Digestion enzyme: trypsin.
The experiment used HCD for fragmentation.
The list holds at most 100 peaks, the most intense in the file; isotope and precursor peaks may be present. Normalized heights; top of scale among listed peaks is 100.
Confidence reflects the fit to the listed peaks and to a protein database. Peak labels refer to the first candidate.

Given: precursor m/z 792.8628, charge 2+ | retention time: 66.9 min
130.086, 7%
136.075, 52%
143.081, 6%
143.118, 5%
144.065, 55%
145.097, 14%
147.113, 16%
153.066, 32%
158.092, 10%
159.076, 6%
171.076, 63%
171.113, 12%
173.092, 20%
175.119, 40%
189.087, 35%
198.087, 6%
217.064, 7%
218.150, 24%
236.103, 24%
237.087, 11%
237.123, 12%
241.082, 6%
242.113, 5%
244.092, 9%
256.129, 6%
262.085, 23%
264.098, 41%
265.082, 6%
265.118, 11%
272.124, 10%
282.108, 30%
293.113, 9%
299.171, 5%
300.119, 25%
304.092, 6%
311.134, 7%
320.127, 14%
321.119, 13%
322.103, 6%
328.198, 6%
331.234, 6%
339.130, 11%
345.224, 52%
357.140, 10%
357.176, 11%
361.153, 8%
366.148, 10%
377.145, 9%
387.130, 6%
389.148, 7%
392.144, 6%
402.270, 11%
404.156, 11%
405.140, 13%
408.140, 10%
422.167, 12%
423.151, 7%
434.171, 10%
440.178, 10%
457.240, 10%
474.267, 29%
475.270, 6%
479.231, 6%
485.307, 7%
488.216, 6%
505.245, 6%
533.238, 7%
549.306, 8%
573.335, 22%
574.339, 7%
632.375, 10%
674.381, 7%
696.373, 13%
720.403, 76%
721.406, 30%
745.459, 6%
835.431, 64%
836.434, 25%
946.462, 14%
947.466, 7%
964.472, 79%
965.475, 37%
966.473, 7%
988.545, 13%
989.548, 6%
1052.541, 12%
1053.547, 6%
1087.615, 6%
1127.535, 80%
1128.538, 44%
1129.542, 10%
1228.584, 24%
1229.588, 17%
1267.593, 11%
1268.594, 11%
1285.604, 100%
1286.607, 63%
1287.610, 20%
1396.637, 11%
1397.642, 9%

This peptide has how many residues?
Residues: 13.

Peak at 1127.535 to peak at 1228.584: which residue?
The interval measures 101.049 and matches threonine (T), residue mass 101.048.

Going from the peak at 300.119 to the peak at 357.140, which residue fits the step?
The gap equals 57.021 and corresponds to glycine (G), which has a residue mass of 57.021.

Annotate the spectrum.
ion	m/z
y1 +R	175.12
y3 +GL	345.22
y4 +E	474.27
y5 +V	573.34
y6 +F	720.40
y7 +D	835.43
y8 +E	964.47
y9 +Y	1127.54
y10 +T	1228.58
y11 +G	1285.60
b2 +(ac)-EQ	300.12
b3 +G	357.14
y1-NH3	158.09
y3-NH3	328.20
y4-NH3	457.24
y8-H2O	946.46
y11-H2O	1267.59
y12-NH3	1396.64
b2-H2O	282.11
b3-H2O	339.13
b4-H2O	440.18
a1	144.07
a2	272.12
internal-GL-CO	143.12
internal-GT	159.08
internal-GL	171.11
internal-TY-CO	237.12
internal-TY	265.12
internal-YE	293.11
internal-EDF	392.14
internal-YED	408.14
imm Y	136.08
y4 iso1	475.27
y5 iso1	574.34
y6 iso1	721.41
y7 iso1	836.43
y8-H2O iso1	947.47
y8 iso1	965.48
y8 iso2	966.47
y9 iso1	1128.54
y9 iso2	1129.54
y10 iso1	1229.59
y11-H2O iso1	1268.59
y11 iso1	1286.61
y11 iso2	1287.61
y12-NH3 iso1	1397.64

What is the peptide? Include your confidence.
(ac)-EQGTYEDFVEGLR [99%]

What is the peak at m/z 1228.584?
Peak m/z 1228.584 -> y10: the last 10 residues (TYEDFVEGLR), charge 1+.

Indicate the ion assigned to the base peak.
The ion y11 accounts for m/z 1285.604: the last 11 residues (GTYEDFVEGLR), charge 1+.

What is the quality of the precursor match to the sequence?
The theoretical value, m/z 792.8625, yields a relative error of +0.4 ppm.